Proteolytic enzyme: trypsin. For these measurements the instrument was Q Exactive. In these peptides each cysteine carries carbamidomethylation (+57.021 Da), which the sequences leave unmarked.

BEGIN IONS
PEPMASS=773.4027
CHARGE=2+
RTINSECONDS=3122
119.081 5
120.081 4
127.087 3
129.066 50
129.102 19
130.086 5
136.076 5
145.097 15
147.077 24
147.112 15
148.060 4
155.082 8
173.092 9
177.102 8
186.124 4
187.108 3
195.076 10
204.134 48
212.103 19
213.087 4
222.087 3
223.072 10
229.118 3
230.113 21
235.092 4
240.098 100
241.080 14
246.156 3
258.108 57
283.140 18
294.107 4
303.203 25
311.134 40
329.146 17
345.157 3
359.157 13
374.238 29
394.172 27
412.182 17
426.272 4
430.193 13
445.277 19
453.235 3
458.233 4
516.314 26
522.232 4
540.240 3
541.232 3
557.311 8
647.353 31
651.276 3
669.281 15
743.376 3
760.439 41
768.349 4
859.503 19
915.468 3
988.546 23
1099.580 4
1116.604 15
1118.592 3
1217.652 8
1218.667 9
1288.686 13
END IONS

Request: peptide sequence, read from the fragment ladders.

Precursor neutral mass is 1544.791 Da (m/z 773.4027, charge state 2+).

y-ion series, C-terminus onward, starting at 19.018 (water plus a proton):
y1 147.112: +128.094 = K
y2 204.134: +57.022 = G
y3 303.203: +99.069 = V
y4 374.238: +71.035 = A
y5 445.277: +71.039 = A
y6 516.314: +71.037 = A
y7 647.353: +131.039 = M
y8 760.439: +113.086 = L/I
y9 859.503: +99.064 = V
y10 988.546: +129.043 = E
y11 1116.604: +128.058 = Q
y12 1217.652: +101.048 = T
y13 1288.686: +71.034 = A
Delta (MH+ - last y): 257.11 = perhaps A + W, or E + Q (order unknown)

Reading the b ions from the N-terminus, with a proton (1.007) as the start:
b2 258.108: +257.101 = perhaps A + W, or C(+57.02) + P, or E + Q (order unknown)
b3 329.146: +71.038 = A
b4 430.193: +101.047 = T

Result: <257.101>ATQEVLMAAAVGK, incomplete where a mass is shown. L stands for leucine or isoleucine, which have the same mass.

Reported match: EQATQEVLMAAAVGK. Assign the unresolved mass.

The gap of 257.101 is EQ, calculated 257.101.
The peptide's calculated mass is 1544.787 Da.

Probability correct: 0.99
Fragment annotation: 129.10 y1-18; 130.09 y1-17; 145.10 int. AT-28; 147.11 y1; 155.08 int. AT-18; 173.09 int. AT; 186.12 y2-18; 187.11 y2-17; 204.13 y2; 229.12 int. EV; 230.11 a2; 240.10 b2-18; 241.08 b2-17; 258.11 b2; 303.20 y3; 311.13 b3-18; 329.15 b3; 345.16 int. MAAA; 359.16 int. TQE; 374.24 y4; 412.18 b4-18; 430.19 b4; 445.28 y5; 516.31 y6; 540.24 b5-18; 647.35 y7; 669.28 b6-18; 760.44 y8; 768.35 b7-18; 859.50 y9; 988.55 y10; 1099.58 y11-17; 1116.60 y11; 1217.65 y12; 1288.69 y13